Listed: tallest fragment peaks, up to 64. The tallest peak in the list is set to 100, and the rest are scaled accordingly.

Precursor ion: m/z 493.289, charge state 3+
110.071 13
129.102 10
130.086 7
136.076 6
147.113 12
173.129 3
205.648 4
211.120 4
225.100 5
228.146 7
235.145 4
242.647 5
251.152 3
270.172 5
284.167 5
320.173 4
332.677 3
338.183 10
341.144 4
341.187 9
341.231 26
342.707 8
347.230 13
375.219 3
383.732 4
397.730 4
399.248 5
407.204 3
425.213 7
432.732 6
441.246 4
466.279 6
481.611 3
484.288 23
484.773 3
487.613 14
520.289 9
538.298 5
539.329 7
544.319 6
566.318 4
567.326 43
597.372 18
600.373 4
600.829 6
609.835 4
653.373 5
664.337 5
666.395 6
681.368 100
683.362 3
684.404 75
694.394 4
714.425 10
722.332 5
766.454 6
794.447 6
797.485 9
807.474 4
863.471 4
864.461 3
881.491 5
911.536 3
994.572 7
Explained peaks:
y1: 147.11
y3: 347.23
y4: 484.29
y4^2: 242.65
y5: 597.37
y6: 684.40
y6^2: 342.71
y7: 797.49
y7^2: 399.25
y8: 911.54
b2: 228.15
b3: 341.23
b5: 567.33
b5^2: 284.17
b6: 681.37
b6^2: 341.19
b7: 794.45
b7^2: 397.73
b8: 881.49
b8^2: 441.25
b9: 994.57
b10^2: 566.32
b11^2: 609.84
y1-H2O: 129.10
y1-NH3: 130.09
y4-H2O: 466.28
y6-H2O: 666.40
b2-NH3: 211.12
b6-NH3: 664.34
b6-NH3^2: 332.68
b8-H2O: 863.47
b8-NH3: 864.46
b8-NH3^2: 432.73
b11-H2O^2: 600.83
a5: 539.33
a6: 653.37
a7: 766.45
precursor-NH3^3: 487.61
int(HS): 225.10
int(LH): 251.15
int(SLH-H2O): 320.17
int(SLH): 338.18
int(PEN): 341.14
int(SLHS): 425.21
imm. H: 110.07
Call: ARLPENISLHSLK
Reliability: near certain
Modifications: none
Formula: C65H112N20O19
Monoisotopic mass: 1476.8413 Da
Share of listed intensity explained: 86%
Cleavages seen: 10 of 12
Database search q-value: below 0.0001
Taxon: Cellulophaga lytica
Residues whose order the peaks leave open: A1-R2, P4-E5

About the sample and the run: The study's record names Cellulophaga lytica and Pseudosulfitobacter pseudonitzschiae. Recorded for this sample: material: cells from agar colonies; medium: RMAR agar (1.2% agar). The proteins had been digested by trypsin. Mass spectrometer Orbitrap Exploris 480, fragmentation HCD.